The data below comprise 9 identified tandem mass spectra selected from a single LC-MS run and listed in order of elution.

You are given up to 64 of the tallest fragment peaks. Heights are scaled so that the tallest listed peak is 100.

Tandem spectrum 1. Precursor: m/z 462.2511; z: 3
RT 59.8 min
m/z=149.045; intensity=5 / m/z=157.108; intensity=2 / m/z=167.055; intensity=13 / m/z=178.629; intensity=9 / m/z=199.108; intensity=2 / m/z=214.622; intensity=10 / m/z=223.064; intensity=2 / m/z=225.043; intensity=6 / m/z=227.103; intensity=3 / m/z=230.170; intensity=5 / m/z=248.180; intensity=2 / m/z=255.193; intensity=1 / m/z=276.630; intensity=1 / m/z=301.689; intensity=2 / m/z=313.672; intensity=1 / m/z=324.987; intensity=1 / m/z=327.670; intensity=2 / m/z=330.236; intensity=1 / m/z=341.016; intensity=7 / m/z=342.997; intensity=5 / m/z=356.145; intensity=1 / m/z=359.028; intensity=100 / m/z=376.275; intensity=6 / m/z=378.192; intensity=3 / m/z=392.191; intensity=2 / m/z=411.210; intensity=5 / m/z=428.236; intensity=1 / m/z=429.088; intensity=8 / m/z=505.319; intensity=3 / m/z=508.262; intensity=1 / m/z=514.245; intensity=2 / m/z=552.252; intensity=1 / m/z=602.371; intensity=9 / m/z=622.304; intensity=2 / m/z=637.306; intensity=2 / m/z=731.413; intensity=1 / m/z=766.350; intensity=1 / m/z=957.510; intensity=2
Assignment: RRDPEEPEK[TMT6plex] (99%)
Molecular formula: C55[13C]4H98N17[15N]O20 | Mass error: +0.4 ppm | Bond coverage: 6 of 8 | Neutral mass: 1383.731 Da
What each peak is: 157.108 = b2++; 214.622 = b3++; 230.170 = tag ion; 301.689 = y3++; 327.670 = b5++; 356.145 = internal PEE; 376.275 = y1; 392.191 = b6++; 411.210 = b3-NH3; 428.236 = b3; 505.319 = y2; 508.262 = b4-NH3; 602.371 = y3; 637.306 = b5-NH3; 731.413 = y4; 766.350 = b6-NH3; 957.510 = y6

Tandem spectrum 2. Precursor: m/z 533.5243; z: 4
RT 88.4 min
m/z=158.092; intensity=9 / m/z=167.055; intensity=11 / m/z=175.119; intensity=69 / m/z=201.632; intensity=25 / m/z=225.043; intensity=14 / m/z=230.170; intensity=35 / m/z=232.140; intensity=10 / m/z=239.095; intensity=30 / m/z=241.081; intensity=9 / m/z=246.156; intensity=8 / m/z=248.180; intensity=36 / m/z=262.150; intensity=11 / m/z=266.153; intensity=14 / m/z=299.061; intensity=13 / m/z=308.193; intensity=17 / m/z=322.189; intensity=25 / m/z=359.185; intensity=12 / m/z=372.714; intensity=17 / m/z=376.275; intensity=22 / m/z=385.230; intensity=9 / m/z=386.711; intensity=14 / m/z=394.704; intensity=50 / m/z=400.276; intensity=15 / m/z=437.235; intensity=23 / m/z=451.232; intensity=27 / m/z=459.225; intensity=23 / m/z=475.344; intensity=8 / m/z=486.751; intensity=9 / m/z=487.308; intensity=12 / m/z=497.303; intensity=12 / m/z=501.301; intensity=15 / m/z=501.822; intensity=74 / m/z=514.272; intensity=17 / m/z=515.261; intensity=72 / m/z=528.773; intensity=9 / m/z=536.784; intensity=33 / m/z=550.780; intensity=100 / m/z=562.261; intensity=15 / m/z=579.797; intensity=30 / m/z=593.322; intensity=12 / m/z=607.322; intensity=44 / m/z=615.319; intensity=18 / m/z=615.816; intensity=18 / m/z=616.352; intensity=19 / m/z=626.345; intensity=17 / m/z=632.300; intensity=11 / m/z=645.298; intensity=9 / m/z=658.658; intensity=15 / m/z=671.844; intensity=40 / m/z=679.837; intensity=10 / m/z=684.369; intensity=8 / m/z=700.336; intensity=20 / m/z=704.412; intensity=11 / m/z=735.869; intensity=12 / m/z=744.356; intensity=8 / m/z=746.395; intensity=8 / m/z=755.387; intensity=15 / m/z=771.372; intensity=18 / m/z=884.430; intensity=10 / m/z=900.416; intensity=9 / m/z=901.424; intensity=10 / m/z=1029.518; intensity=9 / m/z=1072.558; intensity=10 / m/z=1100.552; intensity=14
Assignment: [TMT6plex]-RQEEEAGALEAGEEARR via the M+1 peak (99%)
Molecular formula: C83[13C]4H145N28[15N]O33 | Bond coverage: 13 of 16 | Neutral mass: 2130.068 Da (M+1 peak)
What each peak is: 158.092 = y1-NH3; 175.119 = y1; 201.632 = y3++; 230.170 = tag ion; 266.153 = y4++; 322.189 = b3++; 359.185 = y6++; 385.230 = y3-NH3; 386.711 = b4++; 394.704 = y7++; 451.232 = b5++; 459.225 = y8++; 486.751 = b6++; 497.303 = b2-NH3; 514.272 = y4-NH3; 515.261 = b7++; 528.773 = precursor-H2O++++; 550.780 = b8++; 579.797 = y11++; 607.322 = b9++; 615.319 = y12++; 615.816 = y12++ isotope; 626.345 = b3-NH3; 671.844 = b10++; 679.837 = y13++; 700.336 = y6-NH3; 735.869 = b12++; 744.356 = y14++; 755.387 = b4-NH3; 771.372 = y7-NH3; 884.430 = b5-NH3; 900.416 = y8-NH3; 901.424 = y8-NH3 isotope; 1029.518 = b7; 1072.558 = a8; 1100.552 = b8

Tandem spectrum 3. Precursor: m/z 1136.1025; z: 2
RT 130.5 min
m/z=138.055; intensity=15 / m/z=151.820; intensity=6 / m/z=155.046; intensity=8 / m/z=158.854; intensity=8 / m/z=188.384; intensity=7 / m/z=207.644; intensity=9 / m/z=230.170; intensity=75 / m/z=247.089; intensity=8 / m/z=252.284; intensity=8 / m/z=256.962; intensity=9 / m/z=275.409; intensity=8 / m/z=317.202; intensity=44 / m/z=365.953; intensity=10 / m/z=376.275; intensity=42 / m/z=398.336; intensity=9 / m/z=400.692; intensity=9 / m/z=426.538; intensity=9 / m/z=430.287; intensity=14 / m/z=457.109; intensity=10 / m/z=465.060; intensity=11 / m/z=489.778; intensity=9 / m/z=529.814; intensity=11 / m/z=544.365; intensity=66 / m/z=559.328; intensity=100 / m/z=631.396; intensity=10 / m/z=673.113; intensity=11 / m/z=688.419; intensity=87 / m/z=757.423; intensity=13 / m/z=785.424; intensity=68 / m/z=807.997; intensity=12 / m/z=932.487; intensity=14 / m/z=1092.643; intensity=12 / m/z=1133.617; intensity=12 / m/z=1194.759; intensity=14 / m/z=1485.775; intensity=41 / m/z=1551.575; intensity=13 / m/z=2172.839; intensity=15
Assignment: [TMT6plex]-SLEPEPQQSLEDGSPAK[TMT6plex] via the M+1 peak (99%)
Molecular formula: C92[13C]8H162N22[15N]2O35 | Bond coverage: 9 of 16 | Neutral mass: 2270.190 Da (M+1 peak)
What each peak is: 230.170 = tag ion; 317.202 = b1; 376.275 = y1; 430.287 = b2; 544.365 = y3; 559.328 = b3; 631.396 = y4; 688.419 = y5; 757.423 = a5; 785.424 = b5; 932.487 = y7; 1485.775 = y12

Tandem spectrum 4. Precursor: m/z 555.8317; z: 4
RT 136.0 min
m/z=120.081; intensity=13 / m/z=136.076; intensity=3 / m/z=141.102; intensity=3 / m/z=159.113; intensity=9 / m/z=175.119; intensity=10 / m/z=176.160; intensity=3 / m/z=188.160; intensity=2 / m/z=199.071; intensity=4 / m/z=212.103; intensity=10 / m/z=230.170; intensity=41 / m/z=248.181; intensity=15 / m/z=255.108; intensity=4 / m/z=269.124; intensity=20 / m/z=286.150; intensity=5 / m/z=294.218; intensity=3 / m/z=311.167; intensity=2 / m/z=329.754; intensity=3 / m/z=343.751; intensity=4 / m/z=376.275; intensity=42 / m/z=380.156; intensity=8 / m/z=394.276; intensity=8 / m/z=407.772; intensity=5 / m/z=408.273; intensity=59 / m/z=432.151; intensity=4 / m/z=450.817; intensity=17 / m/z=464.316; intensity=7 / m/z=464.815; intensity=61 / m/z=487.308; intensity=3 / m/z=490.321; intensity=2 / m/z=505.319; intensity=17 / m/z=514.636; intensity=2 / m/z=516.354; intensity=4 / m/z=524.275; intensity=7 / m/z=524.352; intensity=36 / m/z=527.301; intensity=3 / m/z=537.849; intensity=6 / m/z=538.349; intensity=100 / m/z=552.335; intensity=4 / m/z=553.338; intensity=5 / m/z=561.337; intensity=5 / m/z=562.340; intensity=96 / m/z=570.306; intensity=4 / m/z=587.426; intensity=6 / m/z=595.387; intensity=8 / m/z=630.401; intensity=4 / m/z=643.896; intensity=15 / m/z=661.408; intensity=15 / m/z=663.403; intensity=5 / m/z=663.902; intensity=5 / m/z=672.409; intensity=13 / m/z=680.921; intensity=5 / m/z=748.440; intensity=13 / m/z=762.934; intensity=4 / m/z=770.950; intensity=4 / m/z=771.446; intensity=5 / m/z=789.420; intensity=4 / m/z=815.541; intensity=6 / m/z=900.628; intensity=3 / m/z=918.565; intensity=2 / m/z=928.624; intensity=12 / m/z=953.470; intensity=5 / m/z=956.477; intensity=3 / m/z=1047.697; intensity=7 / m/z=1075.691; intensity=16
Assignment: [TMT6plex]-K[TMT6plex]VELFPNGQSVGEK[TMT6plex] via the M+1 peak (99%)
Molecular formula: C92[13C]12H170N21[15N]3O28 | Bond coverage: 12 of 13 | Neutral mass: 2219.298 Da (M+1 peak)
What each peak is: 120.081 = immonium F; 212.103 = internal PN; 230.170 = tag ion; 269.124 = internal PNG; 294.218 = b1++; 343.751 = b2++; 376.275 = y1; 408.273 = b3++; 464.815 = b4++; 487.308 = y2-H2O; 505.319 = y2; 538.349 = b5++; 562.340 = y3; 587.426 = b1; 643.896 = b7++; 661.408 = y4; 663.403 = b8-H2O++; 663.902 = b8-H2O++ isotope; 672.409 = b8++; 748.440 = y5; 770.950 = b10-H2O++; 771.446 = b10-NH3++; 815.541 = b3; 900.628 = a4; 928.624 = b4; 1047.697 = a5; 1075.691 = b5

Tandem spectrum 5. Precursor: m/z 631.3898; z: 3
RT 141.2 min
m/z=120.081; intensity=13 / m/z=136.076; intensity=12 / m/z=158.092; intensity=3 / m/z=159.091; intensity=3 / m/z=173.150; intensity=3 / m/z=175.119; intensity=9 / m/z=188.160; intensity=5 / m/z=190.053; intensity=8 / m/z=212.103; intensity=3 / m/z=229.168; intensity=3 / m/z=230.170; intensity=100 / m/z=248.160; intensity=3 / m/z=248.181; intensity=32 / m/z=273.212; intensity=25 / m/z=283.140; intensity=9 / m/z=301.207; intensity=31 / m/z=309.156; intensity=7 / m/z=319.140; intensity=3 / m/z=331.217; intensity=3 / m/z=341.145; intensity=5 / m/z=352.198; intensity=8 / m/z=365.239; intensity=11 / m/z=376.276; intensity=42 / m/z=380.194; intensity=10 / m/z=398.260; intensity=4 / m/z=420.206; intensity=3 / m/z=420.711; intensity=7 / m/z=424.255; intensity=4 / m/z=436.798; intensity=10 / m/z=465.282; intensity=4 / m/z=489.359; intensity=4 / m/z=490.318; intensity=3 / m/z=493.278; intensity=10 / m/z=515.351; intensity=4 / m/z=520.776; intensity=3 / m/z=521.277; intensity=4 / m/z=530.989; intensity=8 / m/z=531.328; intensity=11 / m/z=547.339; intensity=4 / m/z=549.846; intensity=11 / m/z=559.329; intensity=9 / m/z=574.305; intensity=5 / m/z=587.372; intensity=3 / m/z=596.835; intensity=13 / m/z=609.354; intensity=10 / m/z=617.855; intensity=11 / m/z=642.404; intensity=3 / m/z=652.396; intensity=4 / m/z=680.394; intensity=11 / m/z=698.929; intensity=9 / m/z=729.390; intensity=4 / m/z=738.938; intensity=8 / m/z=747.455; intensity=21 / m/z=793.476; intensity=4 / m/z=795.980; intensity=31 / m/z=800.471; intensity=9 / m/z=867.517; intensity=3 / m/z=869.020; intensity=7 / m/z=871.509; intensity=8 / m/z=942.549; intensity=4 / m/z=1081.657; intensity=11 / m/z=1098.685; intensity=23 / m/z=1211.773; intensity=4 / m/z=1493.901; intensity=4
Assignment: [TMT6plex]-APPNALPENLLRK[TMT6plex] via the M+1 peak (99%)
Molecular formula: C80[13C]8H149N21[15N]2O22 | Bond coverage: 8 of 12 | Neutral mass: 1891.148 Da (M+1 peak)
What each peak is: 230.170 = tag ion; 273.212 = a1; 283.140 = internal PNA; 301.207 = b1; 309.156 = internal PPN; 341.145 = internal PEN; 376.276 = y1; 380.194 = internal PPNA; 398.260 = b2; 436.798 = y5++; 493.278 = internal PPNAL; 515.351 = y2-NH3; 530.989 = y12+++; 531.328 = y12+++ isotope; 549.846 = y7++; 609.354 = b4; 652.396 = a5; 680.394 = b5; 698.929 = y10++; 738.938 = y11-NH3++; 747.455 = y11++; 793.476 = b6; 795.980 = y12++; 1081.657 = y7-NH3; 1098.685 = y7; 1211.773 = y8; 1493.901 = y11

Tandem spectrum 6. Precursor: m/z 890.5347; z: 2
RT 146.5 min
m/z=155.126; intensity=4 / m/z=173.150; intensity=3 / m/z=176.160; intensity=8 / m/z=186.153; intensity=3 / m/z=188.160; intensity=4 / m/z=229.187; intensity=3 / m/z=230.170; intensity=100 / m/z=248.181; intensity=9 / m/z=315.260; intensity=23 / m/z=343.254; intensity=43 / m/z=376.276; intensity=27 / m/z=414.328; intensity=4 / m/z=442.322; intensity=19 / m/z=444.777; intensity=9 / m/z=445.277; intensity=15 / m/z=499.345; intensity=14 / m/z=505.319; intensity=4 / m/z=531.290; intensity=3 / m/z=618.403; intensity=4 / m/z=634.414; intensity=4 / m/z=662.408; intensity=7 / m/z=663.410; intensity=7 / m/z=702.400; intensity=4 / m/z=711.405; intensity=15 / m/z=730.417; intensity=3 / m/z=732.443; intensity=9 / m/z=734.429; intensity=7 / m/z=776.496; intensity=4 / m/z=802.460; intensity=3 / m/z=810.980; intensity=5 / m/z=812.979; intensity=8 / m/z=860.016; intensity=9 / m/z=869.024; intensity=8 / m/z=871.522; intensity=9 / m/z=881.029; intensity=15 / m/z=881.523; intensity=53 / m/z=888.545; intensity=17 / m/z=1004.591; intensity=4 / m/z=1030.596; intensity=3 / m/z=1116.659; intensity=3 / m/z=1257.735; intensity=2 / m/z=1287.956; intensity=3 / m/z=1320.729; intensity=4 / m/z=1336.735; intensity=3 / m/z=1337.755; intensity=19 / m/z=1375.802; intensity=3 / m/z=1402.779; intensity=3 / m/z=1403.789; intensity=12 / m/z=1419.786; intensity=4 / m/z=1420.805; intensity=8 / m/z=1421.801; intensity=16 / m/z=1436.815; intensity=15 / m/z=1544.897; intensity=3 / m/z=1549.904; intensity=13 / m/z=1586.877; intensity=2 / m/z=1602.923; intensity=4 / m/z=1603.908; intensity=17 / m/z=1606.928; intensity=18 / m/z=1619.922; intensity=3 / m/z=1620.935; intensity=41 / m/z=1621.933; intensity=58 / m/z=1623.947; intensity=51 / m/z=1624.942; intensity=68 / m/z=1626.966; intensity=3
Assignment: [TMT6plex]-LVGYLDRNLEK[TMT6plex] via the M+2 peak (99%)
Molecular formula: C75[13C]8H138N18[15N]2O22 | Bond coverage: 9 of 10 | Neutral mass: 1779.055 Da (M+2 peak)
What each peak is: 230.170 = tag ion; 315.260 = a1; 343.254 = b1; 376.276 = y1; 414.328 = a2; 442.322 = b2; 444.777 = y5++; 445.277 = y5++ isotope; 499.345 = b3; 505.319 = y2; 618.403 = y3; 634.414 = a4; 662.408 = b4; 663.410 = b4 isotope; 732.443 = y4; 871.522 = y5-NH3; 888.545 = y5; 1116.659 = y7; 1336.735 = y9; 1402.779 = b10; 1403.789 = b10 isotope

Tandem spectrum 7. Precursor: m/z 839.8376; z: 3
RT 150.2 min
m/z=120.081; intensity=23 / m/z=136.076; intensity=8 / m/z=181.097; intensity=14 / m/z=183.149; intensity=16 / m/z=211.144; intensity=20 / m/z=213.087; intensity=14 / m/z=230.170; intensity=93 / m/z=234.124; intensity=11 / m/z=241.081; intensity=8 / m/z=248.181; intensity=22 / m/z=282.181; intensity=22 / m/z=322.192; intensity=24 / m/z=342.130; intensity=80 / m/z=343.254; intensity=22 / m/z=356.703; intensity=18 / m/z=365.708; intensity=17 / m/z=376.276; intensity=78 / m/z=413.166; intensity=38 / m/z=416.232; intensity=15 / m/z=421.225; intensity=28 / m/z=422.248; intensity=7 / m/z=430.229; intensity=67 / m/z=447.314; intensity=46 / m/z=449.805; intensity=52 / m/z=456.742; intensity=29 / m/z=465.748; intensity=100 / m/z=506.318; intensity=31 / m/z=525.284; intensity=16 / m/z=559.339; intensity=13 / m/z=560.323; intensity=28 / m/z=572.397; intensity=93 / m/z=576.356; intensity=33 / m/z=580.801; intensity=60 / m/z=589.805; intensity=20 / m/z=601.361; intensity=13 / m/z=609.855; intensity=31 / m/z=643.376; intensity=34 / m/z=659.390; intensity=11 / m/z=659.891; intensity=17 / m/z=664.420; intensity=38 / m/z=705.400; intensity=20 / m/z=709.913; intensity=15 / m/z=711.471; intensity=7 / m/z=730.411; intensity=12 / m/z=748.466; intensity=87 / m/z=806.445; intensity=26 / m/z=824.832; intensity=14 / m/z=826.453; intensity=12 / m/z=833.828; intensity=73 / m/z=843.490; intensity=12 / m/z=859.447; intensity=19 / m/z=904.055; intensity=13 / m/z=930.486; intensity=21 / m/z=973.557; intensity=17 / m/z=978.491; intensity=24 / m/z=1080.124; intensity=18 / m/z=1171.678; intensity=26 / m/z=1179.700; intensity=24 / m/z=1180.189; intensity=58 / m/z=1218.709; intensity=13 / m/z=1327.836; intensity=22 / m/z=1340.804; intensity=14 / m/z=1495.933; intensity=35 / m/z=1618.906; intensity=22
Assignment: [TMT6plex]-NTRLEIYVVTAEGLRPVK[TMT6plex] via the M+1 peak (98%)
Molecular formula: C108[13C]8H196N28[15N]2O31 | Bond coverage: 9 of 17 | Neutral mass: 2516.491 Da (M+1 peak)
What each peak is: 136.076 = immonium Y; 230.170 = tag ion; 376.276 = y1; 422.248 = b5++; 449.805 = y6++; 560.323 = b7++; 572.397 = y3; 601.361 = b3; 609.855 = b8++; 659.390 = b9++; 659.891 = b9++ isotope; 709.913 = b10++; 711.471 = y4-NH3; 833.828 = precursor-NH3+++; 843.490 = b5; 1218.709 = b8; 1618.906 = b12

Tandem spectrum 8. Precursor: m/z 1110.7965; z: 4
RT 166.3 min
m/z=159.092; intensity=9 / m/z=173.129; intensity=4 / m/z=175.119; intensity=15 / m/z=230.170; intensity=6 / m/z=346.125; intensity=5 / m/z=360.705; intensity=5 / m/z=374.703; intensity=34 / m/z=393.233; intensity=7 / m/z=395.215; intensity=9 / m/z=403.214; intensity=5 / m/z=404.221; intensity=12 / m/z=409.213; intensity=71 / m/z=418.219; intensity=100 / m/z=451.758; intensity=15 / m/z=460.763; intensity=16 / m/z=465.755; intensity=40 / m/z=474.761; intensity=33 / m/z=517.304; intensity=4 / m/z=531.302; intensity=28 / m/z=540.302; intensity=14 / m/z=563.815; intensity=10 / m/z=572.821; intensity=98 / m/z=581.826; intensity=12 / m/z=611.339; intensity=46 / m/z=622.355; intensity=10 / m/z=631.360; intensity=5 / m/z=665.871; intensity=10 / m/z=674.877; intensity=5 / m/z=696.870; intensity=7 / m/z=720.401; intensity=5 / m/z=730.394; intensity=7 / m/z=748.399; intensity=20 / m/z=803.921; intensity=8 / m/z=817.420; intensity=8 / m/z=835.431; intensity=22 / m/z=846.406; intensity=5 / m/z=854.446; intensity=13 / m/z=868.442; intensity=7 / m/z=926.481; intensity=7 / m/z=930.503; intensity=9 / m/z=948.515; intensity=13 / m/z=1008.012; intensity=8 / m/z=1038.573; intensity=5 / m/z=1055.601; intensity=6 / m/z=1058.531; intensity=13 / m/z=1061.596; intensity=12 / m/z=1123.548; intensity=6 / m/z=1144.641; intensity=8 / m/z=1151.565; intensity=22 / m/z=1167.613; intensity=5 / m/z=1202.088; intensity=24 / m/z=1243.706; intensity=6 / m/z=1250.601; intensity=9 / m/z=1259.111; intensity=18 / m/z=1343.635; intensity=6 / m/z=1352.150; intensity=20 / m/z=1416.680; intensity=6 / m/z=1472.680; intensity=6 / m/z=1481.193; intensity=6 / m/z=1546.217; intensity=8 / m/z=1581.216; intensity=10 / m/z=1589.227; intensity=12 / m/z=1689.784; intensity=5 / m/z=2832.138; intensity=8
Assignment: [TMT6plex]-YFAHSILTVSEEEWNTGETYTC[Carbamidomethyl]VVAHEALPNRVTER via the M+2 peak (99%)
Molecular formula: C193[13C]4H298N51[15N]O63S | Bond coverage: 22 of 35 | Neutral mass: 4439.157 Da (M+2 peak)
What each peak is: 159.092 = immonium W; 175.119 = y1; 230.170 = tag ion; 346.125 = internal SEE; 374.703 = b4++; 393.233 = b1; 409.213 = b5-H2O++; 418.219 = b5++; 465.755 = b6-H2O++; 474.761 = b6++; 531.302 = b7++; 540.302 = b2; 572.821 = b8-H2O++; 581.826 = b8++; 611.339 = b3; 622.355 = b9-H2O++; 631.360 = b9++; 665.871 = b10-H2O++; 674.877 = b10++; 696.870 = y12++; 720.401 = a4; 730.394 = b4-H2O; 748.399 = b4; 803.921 = b12++; 817.420 = b5-H2O; 835.431 = b5; 854.446 = y7-NH3; 868.442 = b13++; 926.481 = y16++; 930.503 = b6-H2O; 948.515 = b6; 1008.012 = y17++; 1038.573 = y9-NH3; 1055.601 = y9; 1058.531 = y18++; 1061.596 = b7; 1144.641 = b8-H2O; 1151.565 = y20++; 1167.613 = y10-NH3; 1202.088 = y21++; 1243.706 = b9-H2O; 1250.601 = y22-NH3++; 1259.111 = y22++; 1343.635 = y23-NH3++; 1352.150 = y23++; 1416.680 = y24++; 1472.680 = y25-NH3++; 1481.193 = y25++; 1589.227 = y27++

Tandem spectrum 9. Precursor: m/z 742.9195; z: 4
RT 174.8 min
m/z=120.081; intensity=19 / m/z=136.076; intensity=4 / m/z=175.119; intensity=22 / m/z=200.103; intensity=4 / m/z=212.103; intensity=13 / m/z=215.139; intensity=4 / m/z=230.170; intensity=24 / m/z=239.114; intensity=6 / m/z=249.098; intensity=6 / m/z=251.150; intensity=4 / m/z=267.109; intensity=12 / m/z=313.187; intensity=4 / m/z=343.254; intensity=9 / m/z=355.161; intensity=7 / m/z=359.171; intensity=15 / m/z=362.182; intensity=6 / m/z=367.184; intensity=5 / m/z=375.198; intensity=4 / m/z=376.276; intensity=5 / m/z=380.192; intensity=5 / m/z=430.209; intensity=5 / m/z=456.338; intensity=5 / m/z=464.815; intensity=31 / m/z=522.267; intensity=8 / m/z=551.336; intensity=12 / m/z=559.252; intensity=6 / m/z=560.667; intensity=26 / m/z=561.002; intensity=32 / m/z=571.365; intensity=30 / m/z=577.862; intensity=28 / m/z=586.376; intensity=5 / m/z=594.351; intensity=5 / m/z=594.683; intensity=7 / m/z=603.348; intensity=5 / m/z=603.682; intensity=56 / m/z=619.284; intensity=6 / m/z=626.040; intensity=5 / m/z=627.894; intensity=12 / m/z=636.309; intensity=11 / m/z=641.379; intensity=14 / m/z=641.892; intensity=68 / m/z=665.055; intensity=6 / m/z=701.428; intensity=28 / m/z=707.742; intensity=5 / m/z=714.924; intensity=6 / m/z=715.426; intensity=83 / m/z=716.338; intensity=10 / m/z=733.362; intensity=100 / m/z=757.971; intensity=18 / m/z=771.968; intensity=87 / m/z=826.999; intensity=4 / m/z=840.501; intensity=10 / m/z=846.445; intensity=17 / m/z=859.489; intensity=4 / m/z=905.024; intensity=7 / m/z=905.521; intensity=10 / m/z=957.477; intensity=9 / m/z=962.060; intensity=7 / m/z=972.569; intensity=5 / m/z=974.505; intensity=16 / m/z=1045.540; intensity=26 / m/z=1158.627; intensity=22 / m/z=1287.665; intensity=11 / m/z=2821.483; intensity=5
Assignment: [TMT6plex]-LLDK[TMT6plex]PEQFLHELAQIPNFAER via the M+2 peak (99%)
Molecular formula: C131[13C]8H218N32[15N]2O37 | Bond coverage: 18 of 20 | Neutral mass: 2967.649 Da (M+2 peak)
What each peak is: 120.081 = immonium F; 175.119 = y1; 200.103 = internal AQ; 212.103 = internal PN; 230.170 = tag ion; 239.114 = internal HE-CO; 249.098 = internal HE-H2O; 251.150 = internal LH; 267.109 = internal HE; 313.187 = internal LAQ; 343.254 = b1; 355.161 = internal PEQ; 359.171 = internal PNF; 362.182 = internal LHE-H2O; 367.184 = y6++; 375.198 = y3; 380.192 = internal LHE; 430.209 = internal PNFA; 456.338 = b2; 464.815 = b4++; 522.267 = y4; 559.252 = internal PNFAE; 560.667 = b10+++; 561.002 = b10+++ isotope; 571.365 = b3; 577.862 = b6++; 586.376 = internal LDK[TMT6plex]; 603.682 = b11+++; 619.284 = y5-NH3; 636.309 = y5; 641.379 = b12+++; 641.892 = b7++; 665.055 = b13+++; 707.742 = b14+++; 715.426 = b8++; 716.338 = y6-NH3; 733.362 = y6; 771.968 = b9++; 840.501 = b10++; 846.445 = y7; 905.024 = b11++; 905.521 = b11++ isotope; 957.477 = y8-NH3; 974.505 = y8; 1045.540 = y9; 1158.627 = y10; 1287.665 = y11

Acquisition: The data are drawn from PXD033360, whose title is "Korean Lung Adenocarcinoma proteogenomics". Taxon: Homo sapiens. Conditions of this sample: material: lung tissue; clinical group: never-smoker lung adenocarcinoma without EGFR or ALK alteration; extract: tryptic peptides, high-pH reversed-phase fraction, global proteome; fraction: 16. The proteins had been digested by trypsin. MS instrument: Q Exactive | fragmentation: HCD.